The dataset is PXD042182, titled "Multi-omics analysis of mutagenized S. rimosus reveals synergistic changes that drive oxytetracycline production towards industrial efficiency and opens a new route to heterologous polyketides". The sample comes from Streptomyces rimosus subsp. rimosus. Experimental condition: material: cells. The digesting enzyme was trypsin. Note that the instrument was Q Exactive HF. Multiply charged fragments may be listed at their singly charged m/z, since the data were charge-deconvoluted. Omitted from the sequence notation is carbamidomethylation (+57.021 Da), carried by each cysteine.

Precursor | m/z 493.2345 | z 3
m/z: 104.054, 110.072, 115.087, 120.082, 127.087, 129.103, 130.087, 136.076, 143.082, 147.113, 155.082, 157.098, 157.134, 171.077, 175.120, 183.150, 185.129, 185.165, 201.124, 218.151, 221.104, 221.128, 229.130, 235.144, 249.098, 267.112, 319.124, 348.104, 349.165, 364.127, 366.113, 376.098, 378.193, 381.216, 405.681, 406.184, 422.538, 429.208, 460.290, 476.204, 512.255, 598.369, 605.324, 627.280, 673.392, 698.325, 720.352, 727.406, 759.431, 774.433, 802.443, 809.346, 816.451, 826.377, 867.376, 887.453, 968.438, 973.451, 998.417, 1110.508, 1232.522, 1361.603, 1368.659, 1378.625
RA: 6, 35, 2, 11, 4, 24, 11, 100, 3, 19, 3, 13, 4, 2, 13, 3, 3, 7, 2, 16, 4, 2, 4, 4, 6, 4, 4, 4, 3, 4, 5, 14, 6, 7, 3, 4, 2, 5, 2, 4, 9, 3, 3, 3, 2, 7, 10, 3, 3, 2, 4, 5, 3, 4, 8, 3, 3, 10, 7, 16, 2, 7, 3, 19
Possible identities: {"VGPNHFQADMYAK": "99%"}
PTMs: none
Molecular formula: C66H96N18O19S
Error: -0.2 ppm
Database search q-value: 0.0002
Protein: LPXTG cell wall anchor domain-containing protein (SRIMR7_12775, A0ABY3YY98)
Protein positions: 109-121
Taxon: Streptomyces rimosus
Order not fixed by the main ion series: P3-N4
Peak labels: {"136.076": "Imm-Y", "110.072": "Imm-H", "129.103": "a2", "147.113": "y1", "1378.625": "y12", "1110.508": "y9", "218.151": "y2", "157.098": "b2", "130.087": "y1-NH3", "120.082": "Imm-F", "973.451": "y8", "512.255": "y4", "381.216": "y3", "1361.603": "y12-NH3", "698.325": "y6", "104.054": "Imm-M", "809.346": "y7-NH3", "127.087": "internal GP-CO", "406.184": "internal GPNH", "826.377": "y7", "349.165": "internal PNH", "155.082": "internal GP", "627.280": "y5", "201.124": "y2-NH3"}